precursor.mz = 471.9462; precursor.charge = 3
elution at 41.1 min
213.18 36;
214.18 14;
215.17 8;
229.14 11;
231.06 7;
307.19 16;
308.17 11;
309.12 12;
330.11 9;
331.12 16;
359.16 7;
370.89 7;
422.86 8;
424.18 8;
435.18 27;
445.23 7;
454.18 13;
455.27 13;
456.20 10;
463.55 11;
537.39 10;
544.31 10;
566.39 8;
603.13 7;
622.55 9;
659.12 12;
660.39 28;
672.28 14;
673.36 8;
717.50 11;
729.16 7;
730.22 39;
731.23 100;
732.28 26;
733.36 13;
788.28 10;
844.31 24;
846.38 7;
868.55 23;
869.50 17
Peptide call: GLGNGFPVGAVIGKK
Match confidence: 0.90
Not ruled out: none found
Elemental formula: C65H108N18O17 | Theoretical neutral mass: 1412.8140 Da | Matched intensity: 11% | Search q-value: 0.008 | Source protein: Acetylornithine aminotransferase (argD, P36839)
Marked peaks: y4 (445.23), y5 (544.31), y13(2+) (622.55), y7 (672.28), y7 isotope (673.36), y9 (868.55)

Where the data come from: The sample was obtained from Bacillus subtilis subsp. subtilis NCIB 3610 = ATCC 6051 = DSM 10. Conditions of this sample: strain: NCIB 3610; material: pellicle biofilm cells; time: 32 h. Protein digestion was performed with trypsin. How were the ions fragmented? By HCD. Expect fragment mass errors of up to 0.5 m/z.